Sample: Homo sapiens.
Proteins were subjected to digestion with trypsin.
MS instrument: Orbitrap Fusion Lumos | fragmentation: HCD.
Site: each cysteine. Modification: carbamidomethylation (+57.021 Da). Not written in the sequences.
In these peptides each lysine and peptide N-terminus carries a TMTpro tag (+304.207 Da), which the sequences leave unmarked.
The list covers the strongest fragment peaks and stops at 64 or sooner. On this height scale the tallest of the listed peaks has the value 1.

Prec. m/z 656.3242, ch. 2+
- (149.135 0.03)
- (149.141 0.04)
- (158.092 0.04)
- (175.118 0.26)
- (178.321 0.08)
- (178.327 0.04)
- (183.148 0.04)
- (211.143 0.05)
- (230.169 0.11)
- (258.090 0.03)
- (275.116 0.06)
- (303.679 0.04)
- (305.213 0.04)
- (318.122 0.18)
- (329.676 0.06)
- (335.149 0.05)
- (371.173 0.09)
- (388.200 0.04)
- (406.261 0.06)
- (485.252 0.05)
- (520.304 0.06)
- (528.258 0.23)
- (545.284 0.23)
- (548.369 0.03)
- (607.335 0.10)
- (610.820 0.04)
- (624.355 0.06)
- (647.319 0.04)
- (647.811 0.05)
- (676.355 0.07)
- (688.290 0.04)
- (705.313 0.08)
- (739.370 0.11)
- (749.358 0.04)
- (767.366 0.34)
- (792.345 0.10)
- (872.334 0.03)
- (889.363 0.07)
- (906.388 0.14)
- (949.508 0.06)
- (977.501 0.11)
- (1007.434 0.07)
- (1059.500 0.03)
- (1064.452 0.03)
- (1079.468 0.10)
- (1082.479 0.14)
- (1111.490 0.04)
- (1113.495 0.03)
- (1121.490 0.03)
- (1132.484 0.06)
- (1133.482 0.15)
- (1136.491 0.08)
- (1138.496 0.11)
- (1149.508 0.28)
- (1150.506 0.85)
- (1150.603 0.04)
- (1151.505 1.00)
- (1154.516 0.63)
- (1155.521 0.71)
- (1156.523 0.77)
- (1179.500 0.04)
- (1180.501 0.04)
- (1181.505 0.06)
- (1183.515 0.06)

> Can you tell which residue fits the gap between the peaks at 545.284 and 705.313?
The spacing comes out at 160.029. That corresponds to cysteine (C) with carbamidomethylation, residue mass 160.031.

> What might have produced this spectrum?
  TNSCPLCR | 99%

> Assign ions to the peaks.
175.118: y1; 335.149: y2; 545.284: y4; 705.313: y5; 792.345: y6; 906.388: y7; 406.261: b1; 520.304: b2; 607.335: b3; 767.366: b4; 977.501: b6; 158.092: y1-NH3; 318.122: y2-NH3; 528.258: y4-NH3; 688.290: y5-NH3; 889.363: y7-NH3; 749.358: b4-H2O; 739.370: a4; 949.508: a6; 647.319: p-H2O²⁺; 647.811: p-NH3²⁺; 371.173: int(CPL); 305.213: cleaved tag

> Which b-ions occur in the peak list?
b1, b2, b3, b4 and b6.

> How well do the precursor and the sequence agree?
The theoretical m/z is 656.3271, which gives an error of -4.4 ppm.

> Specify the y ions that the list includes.
y1, y2, y4, y5, y6 and y7.

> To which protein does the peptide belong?
E3 ubiquitin-protein ligase RNF181 (RNF181, Q9P0P0), residues 110 to 117.